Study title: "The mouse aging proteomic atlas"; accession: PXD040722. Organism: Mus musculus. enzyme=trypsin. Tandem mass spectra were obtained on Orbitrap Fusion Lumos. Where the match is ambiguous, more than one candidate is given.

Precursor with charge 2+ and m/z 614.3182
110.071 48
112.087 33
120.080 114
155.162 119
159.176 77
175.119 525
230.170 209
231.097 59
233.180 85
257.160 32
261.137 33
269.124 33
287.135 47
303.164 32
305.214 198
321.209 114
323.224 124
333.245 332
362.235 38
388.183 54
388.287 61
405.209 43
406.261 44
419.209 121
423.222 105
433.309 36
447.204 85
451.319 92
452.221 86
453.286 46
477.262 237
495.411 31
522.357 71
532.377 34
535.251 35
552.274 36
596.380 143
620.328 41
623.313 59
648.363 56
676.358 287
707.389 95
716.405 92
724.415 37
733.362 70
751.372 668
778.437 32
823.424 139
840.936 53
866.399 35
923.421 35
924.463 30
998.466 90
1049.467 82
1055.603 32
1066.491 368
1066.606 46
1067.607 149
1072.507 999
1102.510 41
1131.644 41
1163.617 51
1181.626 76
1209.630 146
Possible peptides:
1) [TMTpro]-GDQAFTER, 0.99
Mods: a TMTpro tag on the N-terminus
Calculated monoisotopic mass: 1226.6216 Da
Cleavages seen: 7 of 7
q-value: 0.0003
Observed mass: 1226.622 Da
Residues the ladder does not order: none
Ions assigned:
- 112.087: immonium R-NH3
- 120.080: immonium F
- 175.119: y(1)
- 287.135: y(2)-NH3
- 305.214: tag ion
- 362.235: b(1)
- 388.183: y(3)-NH3
- 405.209: y(3)
- 477.262: b(2)
- 535.251: y(4)-NH3
- 552.274: y(4)
- 623.313: y(5)
- 648.363: a(4)
- 676.358: b(4)
- 733.362: y(6)-H2O
- 751.372: y(6)
- 823.424: b(5)
- 866.399: y(7)
- 924.463: b(6)